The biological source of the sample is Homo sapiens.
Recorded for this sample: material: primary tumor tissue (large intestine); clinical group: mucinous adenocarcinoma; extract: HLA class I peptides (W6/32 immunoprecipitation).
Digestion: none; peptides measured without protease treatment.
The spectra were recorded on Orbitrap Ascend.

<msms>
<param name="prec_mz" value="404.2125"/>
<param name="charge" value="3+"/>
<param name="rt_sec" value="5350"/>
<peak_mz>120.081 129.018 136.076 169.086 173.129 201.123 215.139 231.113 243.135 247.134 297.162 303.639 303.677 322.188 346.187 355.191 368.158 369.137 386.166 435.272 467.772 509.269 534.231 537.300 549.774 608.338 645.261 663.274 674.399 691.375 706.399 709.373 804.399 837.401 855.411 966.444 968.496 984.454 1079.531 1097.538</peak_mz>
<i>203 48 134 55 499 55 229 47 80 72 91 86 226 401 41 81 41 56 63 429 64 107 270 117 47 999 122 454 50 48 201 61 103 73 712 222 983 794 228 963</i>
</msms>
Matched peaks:
y3 +FRI	435.272
y5 +RD	706.399
y7 +FD	968.496
y8 +E	1097.538
b2 +LE	243.135
b8	1079.531
y6-NH3	804.399
a2	215.139
internal-FDRD	534.231
F immonium	120.081
Peptide: LEFDRDFRI
P(correct): 99%
Modified residues: none
Formula: C55H83N15O16
Explained intensity: 39%
Backbone bonds with an ion: 5 of 8
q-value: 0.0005
Taxon: Homo sapiens
Stretches of unproven order: F3-D4, R5-D6, F7-R8